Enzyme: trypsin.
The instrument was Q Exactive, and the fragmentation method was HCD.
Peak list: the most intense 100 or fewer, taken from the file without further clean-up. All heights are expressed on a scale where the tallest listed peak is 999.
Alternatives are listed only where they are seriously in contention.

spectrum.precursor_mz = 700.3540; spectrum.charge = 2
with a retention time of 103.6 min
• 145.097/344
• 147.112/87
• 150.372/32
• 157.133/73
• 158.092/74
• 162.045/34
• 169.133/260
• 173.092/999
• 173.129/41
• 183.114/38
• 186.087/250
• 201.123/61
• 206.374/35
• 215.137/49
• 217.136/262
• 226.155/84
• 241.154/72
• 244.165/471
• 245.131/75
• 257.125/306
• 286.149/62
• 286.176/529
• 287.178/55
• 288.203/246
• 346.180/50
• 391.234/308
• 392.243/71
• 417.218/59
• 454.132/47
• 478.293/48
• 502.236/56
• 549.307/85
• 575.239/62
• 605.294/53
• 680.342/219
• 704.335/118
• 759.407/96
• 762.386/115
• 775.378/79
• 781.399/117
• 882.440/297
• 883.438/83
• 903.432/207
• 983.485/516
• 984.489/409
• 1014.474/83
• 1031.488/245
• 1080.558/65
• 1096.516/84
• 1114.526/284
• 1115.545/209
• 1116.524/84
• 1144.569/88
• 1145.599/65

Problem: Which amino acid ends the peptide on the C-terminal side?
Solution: Lysine [K].

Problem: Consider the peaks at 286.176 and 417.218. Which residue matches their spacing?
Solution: Observed 131.042, residue mass 131.040, matched to methionine (M).

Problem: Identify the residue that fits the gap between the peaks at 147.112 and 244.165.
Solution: The gap comes to 97.053. The residue that fits is proline (P), residue mass 97.053.

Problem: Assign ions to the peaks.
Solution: 147.112 y1 +K | 244.165 y2 +P | 391.234 y3 +F | 549.307 y5 +SA | 680.342 y6 +M | 781.399 y7 +T | 882.440 y8 +T | 983.485 y9 +T | 1114.526 y10 +M | 173.092 b2 +TA | 286.176 b3 +L | 417.218 b4 +M | 226.155 y2-H2O | 1096.516 y10-H2O | 145.097 a2 | 217.136 int. LM-CO | 245.131 int. LM | 346.180 int. LMT | 287.178 b3 M+1 | 883.438 y8 M+1 | 984.489 y9 M+1

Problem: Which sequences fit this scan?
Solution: TALMTTTMSAFPK
Estimated probability: 99%
Runners-up: none in contention